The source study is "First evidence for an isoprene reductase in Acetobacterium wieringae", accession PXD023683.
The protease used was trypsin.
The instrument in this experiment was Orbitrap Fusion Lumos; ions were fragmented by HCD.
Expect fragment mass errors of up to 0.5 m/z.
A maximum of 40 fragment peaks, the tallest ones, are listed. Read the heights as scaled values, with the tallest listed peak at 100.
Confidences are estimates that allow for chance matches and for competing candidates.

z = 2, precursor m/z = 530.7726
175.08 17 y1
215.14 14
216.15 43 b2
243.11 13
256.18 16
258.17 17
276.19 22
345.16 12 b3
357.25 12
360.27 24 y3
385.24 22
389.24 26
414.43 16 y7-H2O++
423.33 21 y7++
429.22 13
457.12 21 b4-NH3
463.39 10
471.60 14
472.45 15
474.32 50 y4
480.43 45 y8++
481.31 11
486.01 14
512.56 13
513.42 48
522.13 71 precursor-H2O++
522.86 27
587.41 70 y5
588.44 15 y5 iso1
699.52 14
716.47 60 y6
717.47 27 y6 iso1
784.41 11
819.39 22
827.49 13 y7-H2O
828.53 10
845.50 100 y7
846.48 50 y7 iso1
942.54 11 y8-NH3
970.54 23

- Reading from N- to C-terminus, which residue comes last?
  Residue: arginine (R).

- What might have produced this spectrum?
  #1 TNEELNGKR (confidence 0.99)

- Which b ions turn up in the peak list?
  b2 and b3.